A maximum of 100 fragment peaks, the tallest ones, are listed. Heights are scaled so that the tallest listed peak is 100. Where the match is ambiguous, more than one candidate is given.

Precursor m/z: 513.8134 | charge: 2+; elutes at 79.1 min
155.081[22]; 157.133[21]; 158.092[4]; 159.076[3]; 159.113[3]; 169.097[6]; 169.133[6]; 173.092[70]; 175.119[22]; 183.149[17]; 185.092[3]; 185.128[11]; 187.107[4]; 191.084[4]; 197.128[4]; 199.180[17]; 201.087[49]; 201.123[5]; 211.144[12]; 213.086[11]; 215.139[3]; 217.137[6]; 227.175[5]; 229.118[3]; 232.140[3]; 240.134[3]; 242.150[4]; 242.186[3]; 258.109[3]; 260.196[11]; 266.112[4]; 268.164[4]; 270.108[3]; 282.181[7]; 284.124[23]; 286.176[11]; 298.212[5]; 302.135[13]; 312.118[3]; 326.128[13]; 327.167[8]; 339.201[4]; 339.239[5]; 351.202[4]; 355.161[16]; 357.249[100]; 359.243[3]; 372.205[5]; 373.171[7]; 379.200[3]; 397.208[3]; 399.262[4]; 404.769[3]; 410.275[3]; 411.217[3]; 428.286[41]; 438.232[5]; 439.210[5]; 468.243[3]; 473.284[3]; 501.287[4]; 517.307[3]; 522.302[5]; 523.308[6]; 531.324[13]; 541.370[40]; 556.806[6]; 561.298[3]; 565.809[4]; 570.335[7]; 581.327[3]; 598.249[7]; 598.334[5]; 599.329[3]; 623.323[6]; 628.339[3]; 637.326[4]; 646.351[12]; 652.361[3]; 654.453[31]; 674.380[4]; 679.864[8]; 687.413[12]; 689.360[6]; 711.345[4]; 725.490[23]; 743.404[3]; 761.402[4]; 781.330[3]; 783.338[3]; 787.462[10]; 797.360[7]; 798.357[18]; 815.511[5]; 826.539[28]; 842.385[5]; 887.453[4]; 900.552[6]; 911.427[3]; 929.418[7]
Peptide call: AETAILAPLK (prob. 99%)
Modified residues: none
Formula: C47H83N11O14
Theoretical neutral mass: 1025.6121 Da
Mass error: +0.1 ppm
Matched intensity: 61%
Bond coverage: 7 of 9
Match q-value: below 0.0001
Protein's organism: Ruegeria pomeroyi
Precursor neutral mass: 1025.612 Da
Interpreted peaks: 157.133: int. AI-CO; 169.097: int. AP; 173.092: a2; 183.149: int. PL-CO; 185.128: int. AI; 199.180: int. IL-CO; 201.087: b2; 211.144: int. PL; 227.175: int. IL; 242.186: y2-H2O; 260.196: y2; 268.164: int. TAI-H2O; 282.181: int. LAP; 284.124: b3-H2O; 286.176: int. TAI; 298.212: int. AIL; 302.135: b3; 339.239: y3-H2O; 355.161: b4-H2O; 357.249: y3; 373.171: b4; 399.262: int. TAIL; 404.769: y8-H2O²⁺; 410.275: y4-H2O; 428.286: y4; 468.243: b5-H2O; 541.370: y5; 581.327: b6-H2O; 652.361: b7-H2O; 654.453: y6; 725.490: y7; 826.539: y8

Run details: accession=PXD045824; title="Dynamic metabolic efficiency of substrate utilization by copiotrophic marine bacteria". Species in the dataset: Alteromonas macleodii and Ruegeria pomeroyi DSS-3. Experimental condition: strain: DSS-3; material: cells; medium: acetate. Cleaved with trypsin. Acquisition was done on Orbitrap Fusion.